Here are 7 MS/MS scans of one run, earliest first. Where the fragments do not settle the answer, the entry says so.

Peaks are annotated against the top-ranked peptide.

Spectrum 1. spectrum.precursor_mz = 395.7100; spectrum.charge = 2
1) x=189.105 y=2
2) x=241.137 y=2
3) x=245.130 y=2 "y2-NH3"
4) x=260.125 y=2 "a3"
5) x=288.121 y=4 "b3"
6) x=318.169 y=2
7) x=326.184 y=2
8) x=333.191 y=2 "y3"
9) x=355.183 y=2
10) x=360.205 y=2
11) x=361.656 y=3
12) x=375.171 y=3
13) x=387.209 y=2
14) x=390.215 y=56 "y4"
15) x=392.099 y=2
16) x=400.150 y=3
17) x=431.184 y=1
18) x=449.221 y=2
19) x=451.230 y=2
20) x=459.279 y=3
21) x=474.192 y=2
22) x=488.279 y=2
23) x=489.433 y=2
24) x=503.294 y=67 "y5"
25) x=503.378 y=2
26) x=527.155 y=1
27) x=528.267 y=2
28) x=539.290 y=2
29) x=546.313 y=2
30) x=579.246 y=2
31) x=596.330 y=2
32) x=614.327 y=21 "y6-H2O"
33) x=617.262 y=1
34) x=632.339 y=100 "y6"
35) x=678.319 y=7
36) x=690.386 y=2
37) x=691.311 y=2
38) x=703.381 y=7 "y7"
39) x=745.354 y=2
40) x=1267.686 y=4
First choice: SAEIGASR (95%)
Mods: none
Molecular formula: C31H55N11O13
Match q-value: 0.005

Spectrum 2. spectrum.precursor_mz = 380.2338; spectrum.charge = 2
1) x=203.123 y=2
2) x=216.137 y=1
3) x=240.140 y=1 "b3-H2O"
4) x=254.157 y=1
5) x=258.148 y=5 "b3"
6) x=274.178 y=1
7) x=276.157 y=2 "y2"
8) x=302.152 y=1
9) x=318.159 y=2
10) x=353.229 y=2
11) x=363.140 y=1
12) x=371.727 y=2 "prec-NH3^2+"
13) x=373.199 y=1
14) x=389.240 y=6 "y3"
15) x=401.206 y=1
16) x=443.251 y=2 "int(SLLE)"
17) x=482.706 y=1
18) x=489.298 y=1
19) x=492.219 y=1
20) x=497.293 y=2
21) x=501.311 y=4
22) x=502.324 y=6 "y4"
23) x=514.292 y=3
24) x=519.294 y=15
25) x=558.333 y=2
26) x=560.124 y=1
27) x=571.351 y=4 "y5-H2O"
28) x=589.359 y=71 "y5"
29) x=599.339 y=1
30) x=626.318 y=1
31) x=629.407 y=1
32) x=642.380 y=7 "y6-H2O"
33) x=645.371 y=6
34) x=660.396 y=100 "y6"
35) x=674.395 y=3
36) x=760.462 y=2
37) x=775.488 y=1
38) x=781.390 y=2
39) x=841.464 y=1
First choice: VASLLEK (90%)
Mods: none
Molecular formula: C34H62N8O11
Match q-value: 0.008

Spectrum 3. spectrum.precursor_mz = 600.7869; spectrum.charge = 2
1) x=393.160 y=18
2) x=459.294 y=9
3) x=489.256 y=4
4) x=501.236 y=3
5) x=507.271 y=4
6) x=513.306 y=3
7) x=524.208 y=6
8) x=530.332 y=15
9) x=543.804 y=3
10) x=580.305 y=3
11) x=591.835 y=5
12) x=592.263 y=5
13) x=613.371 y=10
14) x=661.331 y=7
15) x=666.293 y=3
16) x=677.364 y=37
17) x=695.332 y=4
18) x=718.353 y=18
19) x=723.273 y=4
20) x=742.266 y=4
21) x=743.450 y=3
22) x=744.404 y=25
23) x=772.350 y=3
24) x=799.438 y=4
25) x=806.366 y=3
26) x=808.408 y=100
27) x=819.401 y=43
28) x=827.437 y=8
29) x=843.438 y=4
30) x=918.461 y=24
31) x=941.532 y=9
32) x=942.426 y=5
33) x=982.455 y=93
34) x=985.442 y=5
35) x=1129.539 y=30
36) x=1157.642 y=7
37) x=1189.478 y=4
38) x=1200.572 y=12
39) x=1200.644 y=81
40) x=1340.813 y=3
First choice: not identified

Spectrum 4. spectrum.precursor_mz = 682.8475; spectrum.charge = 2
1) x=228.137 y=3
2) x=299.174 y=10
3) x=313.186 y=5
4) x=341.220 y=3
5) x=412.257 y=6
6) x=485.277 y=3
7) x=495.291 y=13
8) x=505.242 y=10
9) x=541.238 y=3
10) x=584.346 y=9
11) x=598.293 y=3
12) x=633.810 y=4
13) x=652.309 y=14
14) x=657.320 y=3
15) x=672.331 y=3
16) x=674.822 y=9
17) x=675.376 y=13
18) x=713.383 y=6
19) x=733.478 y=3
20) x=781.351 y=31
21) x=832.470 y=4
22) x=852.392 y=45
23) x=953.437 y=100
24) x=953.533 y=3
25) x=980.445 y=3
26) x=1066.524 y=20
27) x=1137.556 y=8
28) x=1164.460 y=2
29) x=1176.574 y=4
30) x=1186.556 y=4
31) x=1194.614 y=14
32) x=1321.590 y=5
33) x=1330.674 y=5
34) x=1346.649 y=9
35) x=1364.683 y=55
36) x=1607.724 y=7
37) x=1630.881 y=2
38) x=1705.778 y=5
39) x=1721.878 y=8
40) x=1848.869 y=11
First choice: unknown

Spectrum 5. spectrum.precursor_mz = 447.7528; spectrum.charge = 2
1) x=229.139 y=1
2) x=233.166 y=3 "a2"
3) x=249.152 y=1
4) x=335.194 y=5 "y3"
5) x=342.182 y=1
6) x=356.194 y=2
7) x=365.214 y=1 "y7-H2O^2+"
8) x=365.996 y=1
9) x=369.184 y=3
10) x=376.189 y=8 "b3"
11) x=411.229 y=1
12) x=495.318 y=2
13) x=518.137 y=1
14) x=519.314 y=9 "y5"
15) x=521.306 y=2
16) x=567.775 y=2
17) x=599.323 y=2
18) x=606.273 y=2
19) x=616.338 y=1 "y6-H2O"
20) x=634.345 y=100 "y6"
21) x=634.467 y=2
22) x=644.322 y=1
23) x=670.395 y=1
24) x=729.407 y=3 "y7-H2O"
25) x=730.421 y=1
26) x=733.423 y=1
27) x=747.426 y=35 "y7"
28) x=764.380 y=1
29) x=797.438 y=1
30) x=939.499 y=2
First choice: FLDALSTK (85%)
Mods: none
Molecular formula: C41H67N9O13
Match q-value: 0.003

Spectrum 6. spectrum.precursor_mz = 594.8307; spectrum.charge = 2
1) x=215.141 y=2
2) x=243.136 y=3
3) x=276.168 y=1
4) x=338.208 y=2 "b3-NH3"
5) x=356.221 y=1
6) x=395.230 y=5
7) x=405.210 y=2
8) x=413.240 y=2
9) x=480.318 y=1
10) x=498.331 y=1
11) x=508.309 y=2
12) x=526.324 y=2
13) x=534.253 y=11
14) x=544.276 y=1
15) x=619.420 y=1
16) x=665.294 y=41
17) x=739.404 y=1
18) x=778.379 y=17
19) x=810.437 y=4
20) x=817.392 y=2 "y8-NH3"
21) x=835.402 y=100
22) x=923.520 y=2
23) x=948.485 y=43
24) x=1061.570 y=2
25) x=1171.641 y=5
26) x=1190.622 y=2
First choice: QLLDLVESSGK (50%)
Further peaks fit a co-eluting peptide: ELIGLMEETR, charge 2, m/z 595.81; its peaks: b2 243.136, y2 276.168, b3 356.221, y3 405.210, b4 413.240, b5 526.324, y4 534.253, y5 665.294, y6 778.379, y7 835.402, y8 948.485, y9 1061.570

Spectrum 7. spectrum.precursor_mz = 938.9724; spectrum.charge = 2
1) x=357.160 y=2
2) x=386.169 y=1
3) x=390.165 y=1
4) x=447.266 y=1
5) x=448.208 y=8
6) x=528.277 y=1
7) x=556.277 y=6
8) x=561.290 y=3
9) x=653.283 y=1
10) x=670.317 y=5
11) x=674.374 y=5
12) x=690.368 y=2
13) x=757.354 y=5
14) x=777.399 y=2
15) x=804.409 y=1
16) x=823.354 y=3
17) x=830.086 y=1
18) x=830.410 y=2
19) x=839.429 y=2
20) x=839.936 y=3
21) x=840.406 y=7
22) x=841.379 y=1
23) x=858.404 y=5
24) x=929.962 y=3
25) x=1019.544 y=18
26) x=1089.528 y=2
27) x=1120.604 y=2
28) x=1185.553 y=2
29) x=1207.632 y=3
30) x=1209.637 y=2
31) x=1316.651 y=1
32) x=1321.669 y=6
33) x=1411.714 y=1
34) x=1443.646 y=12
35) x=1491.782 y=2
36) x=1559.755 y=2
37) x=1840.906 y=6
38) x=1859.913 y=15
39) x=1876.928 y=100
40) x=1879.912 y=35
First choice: unassigned

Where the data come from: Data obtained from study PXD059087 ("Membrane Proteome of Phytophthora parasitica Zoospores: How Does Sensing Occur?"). The origin of the sample is Phytophthora nicotianae. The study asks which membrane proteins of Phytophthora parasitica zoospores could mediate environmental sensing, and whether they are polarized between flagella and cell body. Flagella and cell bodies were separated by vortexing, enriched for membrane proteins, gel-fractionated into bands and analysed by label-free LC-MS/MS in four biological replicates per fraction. Recorded for this sample: material: zoospore flagella membrane fraction; time: zoospore stage; medium: V8 liquid medium, then 2% water agar for 7 days, zoospores released in water; extract: membrane-enriched (Mem-PER), SDS-PAGE gel band in-gel tryptic digest. Protein cleavage by trypsin. Mass spectrometer: timsTOF Pro.